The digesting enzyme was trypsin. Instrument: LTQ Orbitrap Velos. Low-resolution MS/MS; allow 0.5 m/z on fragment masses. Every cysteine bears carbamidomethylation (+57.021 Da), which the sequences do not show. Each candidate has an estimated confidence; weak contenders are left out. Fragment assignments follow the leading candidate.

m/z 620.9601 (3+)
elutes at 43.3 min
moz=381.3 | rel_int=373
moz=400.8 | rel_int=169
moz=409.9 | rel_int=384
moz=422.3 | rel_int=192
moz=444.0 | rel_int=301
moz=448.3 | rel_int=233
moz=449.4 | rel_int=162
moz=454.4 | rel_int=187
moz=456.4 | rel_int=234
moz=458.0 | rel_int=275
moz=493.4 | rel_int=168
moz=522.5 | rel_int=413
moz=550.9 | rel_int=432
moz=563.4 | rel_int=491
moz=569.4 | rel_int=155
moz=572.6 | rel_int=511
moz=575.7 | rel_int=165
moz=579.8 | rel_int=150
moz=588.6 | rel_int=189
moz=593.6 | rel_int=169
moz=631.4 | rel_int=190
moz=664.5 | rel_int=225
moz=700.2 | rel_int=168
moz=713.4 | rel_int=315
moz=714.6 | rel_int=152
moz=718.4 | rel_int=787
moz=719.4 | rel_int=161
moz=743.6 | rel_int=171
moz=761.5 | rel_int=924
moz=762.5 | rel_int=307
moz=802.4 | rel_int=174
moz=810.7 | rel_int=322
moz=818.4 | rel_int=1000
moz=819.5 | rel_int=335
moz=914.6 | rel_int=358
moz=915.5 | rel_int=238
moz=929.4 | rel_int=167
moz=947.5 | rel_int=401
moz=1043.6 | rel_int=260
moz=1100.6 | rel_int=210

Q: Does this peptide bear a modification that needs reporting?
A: Nope.

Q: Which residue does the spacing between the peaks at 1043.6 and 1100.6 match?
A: They sit 57.0 apart, and that matches glycine (G) (residue mass 57.0).

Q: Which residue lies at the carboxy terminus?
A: It is arginine (R).

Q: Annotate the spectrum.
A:
y6^2+ 381.3
y7^2+ 409.9
y3 448.3
b8^2+ 458.0
b9^2+ 522.5
b10^2+ 550.9
y4 563.4
y10^2+ 572.6
b5 631.4
y5 664.5
b6 718.4
b6 isotope 719.4
y6-H2O 743.6
y6 761.5
y6 isotope 762.5
y7 818.4
y7 isotope 819.5
b8 914.6
b8 isotope 915.5
y8 947.5
b9 1043.6
b10 1100.6

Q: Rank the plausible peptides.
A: SSNRWSPVEGPTDICR
Confidence: high, 99%